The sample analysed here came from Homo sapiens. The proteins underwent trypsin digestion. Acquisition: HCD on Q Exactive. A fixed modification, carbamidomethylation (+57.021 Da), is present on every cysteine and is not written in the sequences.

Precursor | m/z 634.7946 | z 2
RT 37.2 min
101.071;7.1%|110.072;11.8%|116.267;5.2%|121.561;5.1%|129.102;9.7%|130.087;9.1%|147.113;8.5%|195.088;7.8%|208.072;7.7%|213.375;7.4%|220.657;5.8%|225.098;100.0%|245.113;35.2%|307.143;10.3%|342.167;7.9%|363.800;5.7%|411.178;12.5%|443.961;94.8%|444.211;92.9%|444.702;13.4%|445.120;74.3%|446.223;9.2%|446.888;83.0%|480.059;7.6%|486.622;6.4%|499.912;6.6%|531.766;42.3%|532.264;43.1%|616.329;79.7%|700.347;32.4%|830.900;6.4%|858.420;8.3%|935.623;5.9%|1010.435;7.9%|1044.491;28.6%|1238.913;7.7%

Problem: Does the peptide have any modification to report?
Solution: No modification to report.

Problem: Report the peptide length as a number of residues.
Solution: It has 11 residues.

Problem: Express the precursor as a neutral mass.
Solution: M = (m/z − 1.00728) × 2 = 1267.575 Da.

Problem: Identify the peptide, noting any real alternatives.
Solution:
* SHWSAPAPQCK [firm, 99%]

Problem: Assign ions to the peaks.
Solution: 147.113: y1 +K, 307.143: y2 +C, 532.264: y4 +PQ, 700.347: y6 +PA, 858.420: y8 +SA, 1044.491: y9 +W, 225.098: b2 +SH, 411.178: b3 +W, 129.102: y1-H2O, 130.087: y1-NH3, 342.167: y6-NH3²⁺, 101.071: Imm-Q, 110.072: Imm-H

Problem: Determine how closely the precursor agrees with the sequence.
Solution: The theoretical value, m/z 634.7957, yields a relative error of -1.7 ppm.

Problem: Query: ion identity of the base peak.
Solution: You are looking at b2 at m/z 225.098, which corresponds to the first 2 residues (SH), charge 1+.

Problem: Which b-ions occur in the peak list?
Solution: b2 and b3.